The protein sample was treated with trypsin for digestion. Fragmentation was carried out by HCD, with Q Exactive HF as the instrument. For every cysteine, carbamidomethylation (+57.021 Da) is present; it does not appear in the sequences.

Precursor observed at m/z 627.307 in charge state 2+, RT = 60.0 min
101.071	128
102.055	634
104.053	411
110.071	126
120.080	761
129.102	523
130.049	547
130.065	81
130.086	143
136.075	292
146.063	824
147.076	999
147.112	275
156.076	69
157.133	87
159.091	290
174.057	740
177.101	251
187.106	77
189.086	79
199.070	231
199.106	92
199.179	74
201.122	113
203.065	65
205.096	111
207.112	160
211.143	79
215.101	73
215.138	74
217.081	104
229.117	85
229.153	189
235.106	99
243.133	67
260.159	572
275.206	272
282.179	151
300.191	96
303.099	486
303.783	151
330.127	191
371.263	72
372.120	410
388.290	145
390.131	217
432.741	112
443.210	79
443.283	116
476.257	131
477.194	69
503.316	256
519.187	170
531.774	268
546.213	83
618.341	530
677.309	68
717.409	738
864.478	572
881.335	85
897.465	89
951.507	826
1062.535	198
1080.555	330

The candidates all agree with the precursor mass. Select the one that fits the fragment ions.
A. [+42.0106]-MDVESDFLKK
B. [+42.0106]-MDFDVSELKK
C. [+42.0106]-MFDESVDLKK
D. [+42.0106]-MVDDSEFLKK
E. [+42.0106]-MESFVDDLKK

E, namely [+42.0106]-MESFVDDLKK.

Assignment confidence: high
Explained peaks: 147.112 y1 +K; 275.206 y2 +K; 388.290 y3 +L; 503.316 y4 +D; 618.341 y5 +D; 717.409 y6 +V; 864.478 y7 +F; 432.741 y7(2+); 951.507 y8 +S; 476.257 y8(2+); 1080.555 y9 +E; 174.057 b1 +[+42.0106]-M; 303.099 b2 +E; 390.131 b3 +S; 129.102 y1-H2O; 130.086 y1-NH3; 371.263 y3-NH3; 1062.535 y9-H2O; 531.774 y9-H2O(2+); 372.120 b3-H2O; 519.187 b4-H2O; 146.063 a1; 187.106 int. VD-CO; 189.086 int. ES-CO; 199.070 int. ES-H2O; 201.122 int. DL-CO; 207.112 int. SF-CO; 215.101 int. VD; 217.081 int. ES; 229.117 int. DL; 235.106 int. SF; 330.127 int. VDD; 443.210 int. VDDL; 477.194 int. FVDD; 102.055 imm E; 104.053 imm M; 120.080 imm F